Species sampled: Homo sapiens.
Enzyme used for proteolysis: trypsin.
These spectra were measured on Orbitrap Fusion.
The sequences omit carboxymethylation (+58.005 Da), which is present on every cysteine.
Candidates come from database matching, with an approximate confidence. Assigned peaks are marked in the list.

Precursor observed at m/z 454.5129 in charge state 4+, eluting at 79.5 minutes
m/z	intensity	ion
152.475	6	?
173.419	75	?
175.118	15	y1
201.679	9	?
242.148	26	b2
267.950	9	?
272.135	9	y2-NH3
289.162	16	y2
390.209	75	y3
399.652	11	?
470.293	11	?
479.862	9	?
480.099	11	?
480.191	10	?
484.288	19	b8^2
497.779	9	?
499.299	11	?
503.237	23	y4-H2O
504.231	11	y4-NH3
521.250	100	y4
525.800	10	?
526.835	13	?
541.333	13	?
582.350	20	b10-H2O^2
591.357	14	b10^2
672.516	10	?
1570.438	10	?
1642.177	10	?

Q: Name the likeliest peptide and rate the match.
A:
1) LQLKHFSLLTIMTNR - 99%

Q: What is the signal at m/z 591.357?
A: You are looking at b10^2 at m/z 591.357, which corresponds to the first 10 residues (LQLKHFSLLT), charge 2+.